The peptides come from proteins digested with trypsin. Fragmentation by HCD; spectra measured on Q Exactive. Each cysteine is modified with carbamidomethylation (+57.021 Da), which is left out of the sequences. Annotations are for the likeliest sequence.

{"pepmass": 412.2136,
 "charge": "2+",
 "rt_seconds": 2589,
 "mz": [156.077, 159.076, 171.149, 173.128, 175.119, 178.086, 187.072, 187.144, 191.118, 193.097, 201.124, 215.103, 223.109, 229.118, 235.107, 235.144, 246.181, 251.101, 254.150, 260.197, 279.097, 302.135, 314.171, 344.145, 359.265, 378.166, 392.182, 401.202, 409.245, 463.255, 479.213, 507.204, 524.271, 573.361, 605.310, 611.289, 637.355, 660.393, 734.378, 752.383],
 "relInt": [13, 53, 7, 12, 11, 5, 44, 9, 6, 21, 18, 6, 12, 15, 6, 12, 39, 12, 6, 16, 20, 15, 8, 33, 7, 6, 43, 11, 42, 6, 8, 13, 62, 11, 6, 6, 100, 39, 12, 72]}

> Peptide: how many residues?
A total of 7 residues.

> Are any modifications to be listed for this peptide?
The answer is no.

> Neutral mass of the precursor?
Subtract 1.00728 from the m/z and multiply the result by 2: 822.413 Da.

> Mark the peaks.
246.18 (y2); 409.25 (y3); 524.27 (y4); 637.36 (y5); 752.38 (y6); 187.07 (b2); 734.38 (y6-H2O); 159.08 (a2); 201.12 (DL-CO internal); 229.12 (DL internal); 251.10 (DY-CO internal); 279.10 (DY internal); 344.15 (DLD internal); 378.17 (DYV internal); 392.18 (LDY internal)

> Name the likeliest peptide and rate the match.
ADLDYVK
Conf.: 0.99

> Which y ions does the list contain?
y2, y3, y4, y5 and y6.

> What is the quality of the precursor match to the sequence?
Referenced to the computed m/z of 412.2134, the error is +0.4 ppm.

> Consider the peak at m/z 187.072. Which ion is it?
m/z 187.072, ion b2, the first 2 residues (AD), charge 1+.

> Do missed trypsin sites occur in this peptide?
None.